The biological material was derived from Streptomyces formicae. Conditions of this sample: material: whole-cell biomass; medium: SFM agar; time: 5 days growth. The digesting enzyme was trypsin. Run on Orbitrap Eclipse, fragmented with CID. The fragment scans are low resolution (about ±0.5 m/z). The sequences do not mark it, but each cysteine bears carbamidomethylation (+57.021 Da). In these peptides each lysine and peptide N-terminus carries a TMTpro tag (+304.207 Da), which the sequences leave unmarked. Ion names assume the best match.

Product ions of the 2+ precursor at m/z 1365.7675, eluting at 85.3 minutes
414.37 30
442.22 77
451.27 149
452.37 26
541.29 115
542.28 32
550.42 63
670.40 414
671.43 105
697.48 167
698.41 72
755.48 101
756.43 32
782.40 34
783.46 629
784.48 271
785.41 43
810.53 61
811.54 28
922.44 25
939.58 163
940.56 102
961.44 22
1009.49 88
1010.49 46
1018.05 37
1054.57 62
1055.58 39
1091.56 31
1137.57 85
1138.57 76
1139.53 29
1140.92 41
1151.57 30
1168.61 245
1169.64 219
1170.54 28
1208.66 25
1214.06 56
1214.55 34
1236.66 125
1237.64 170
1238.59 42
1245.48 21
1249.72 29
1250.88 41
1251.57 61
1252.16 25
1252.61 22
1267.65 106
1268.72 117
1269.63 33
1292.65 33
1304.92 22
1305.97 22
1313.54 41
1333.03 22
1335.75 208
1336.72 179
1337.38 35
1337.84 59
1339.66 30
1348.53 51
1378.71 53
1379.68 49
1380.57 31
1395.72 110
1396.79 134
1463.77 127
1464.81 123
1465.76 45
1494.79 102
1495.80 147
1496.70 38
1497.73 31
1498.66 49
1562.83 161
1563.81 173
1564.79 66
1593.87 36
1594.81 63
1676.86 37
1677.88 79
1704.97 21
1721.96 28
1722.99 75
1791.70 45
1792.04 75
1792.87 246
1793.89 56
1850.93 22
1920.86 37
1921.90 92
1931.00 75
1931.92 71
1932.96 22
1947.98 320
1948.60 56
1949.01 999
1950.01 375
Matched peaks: 414.37: a1, 442.22: b1, 451.27: y1, 452.37: y1 M+1, 541.29: b2, 542.28: b2 M+1, 550.42: y2, 670.40: b3, 671.43: b3 M+1, 697.48: y3, 755.48: a4, 783.46: b4, 784.48: b4 M+1, 810.53: y4, 811.54: y4 M+1, 922.44: y5-17, 939.58: y5, 940.56: y5 M+1, 1009.49: b6, 1010.49: b6 M+1, 1054.57: y6, 1055.58: y6 M+1, 1137.57: b7, 1138.57: b7 M+1, 1151.57: y7-17, 1168.61: y7, 1169.64: y7 M+1, 1208.66: a8, 1236.66: b8, 1249.72: y8-18, 1267.65: y8, 1335.75: b9, 1336.72: b9 M+1, 1378.71: y9-17, 1379.68: y9-17 M+1, 1395.72: y9, 1463.77: b10, 1464.81: b10 M+1, 1494.79: y10, 1562.83: b11, 1563.81: b11 M+1, 1593.87: y11, 1676.86: b12, 1704.97: y12-17, 1721.96: y12, 1792.04: b13, 1850.93: y13, 1920.86: b14, 1931.00: y14-17, 1931.92: y14-17 M+1, 1947.98: y14
Rank 1: HVEIPEQVVQVNDEIFVK
ID confidence: 99%
Modifications: only the fixed ones
Elemental formula: C112[13C]14H202N26[15N]4O36
Precursor mass error: -1.6 ppm
Share of listed intensity explained: 59%
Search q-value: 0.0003